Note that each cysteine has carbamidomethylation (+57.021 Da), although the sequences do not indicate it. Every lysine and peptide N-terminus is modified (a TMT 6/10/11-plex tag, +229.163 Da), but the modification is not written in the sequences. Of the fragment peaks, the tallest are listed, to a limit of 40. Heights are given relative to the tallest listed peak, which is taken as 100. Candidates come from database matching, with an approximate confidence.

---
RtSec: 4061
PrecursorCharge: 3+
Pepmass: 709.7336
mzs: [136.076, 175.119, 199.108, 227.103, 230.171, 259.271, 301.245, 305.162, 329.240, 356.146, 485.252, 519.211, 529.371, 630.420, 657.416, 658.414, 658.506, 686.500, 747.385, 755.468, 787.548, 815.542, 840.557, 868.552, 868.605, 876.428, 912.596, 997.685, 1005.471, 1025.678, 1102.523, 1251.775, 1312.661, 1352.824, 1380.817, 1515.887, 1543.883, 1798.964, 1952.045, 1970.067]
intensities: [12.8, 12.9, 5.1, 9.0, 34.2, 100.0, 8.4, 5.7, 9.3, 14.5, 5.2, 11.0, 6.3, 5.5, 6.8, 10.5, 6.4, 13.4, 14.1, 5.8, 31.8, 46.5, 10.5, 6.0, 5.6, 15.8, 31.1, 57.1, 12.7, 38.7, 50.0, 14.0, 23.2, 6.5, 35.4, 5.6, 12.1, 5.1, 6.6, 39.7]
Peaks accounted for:
175.119	y1
485.252	y3
747.385	y5
876.428	y6
1005.471	y7
1102.523	y8
1312.661	y10
1798.964	y12
329.240	b1
686.500	b2
815.542	b3
912.596	b4
1025.678	b5
1251.775	b7
1380.817	b8
1543.883	b9
305.162	y2-NH3
301.245	a1
658.506	a2
787.548	a3
997.685	a5
1352.824	a8
1515.887	a9
199.108	EP-CO internal
227.103	EP internal
356.146	PEE internal
519.211	PEEY internal
136.076	Y immonium
230.171	cleaved tag
Peptide candidates:
1. VKEPLPEEYVYFR 0.99
Modified residues: only the fixed ones
Molecular formula: C96[13C]8H157N19[15N]2O26
Calculated monoisotopic mass: 2126.1818 Da
Precursor error: -1.3 ppm
Bond coverage: 11 of 12
Protein match: Alanine dehydrogenase (ald, Q08352)
Species: Bacillus subtilis
Measured neutral mass: 2126.179 Da
Residues the ladder does not order: Y11-F12

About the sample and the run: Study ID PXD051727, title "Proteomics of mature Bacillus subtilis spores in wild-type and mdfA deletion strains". The sample was taken from Bacillus subtilis PY79. The sample: strain: PY79; material: mature spores; extract: high pH reversed-phase peptide fraction; fraction: 4. Digestion protease: trypsin. The instrument in this experiment was Orbitrap Fusion.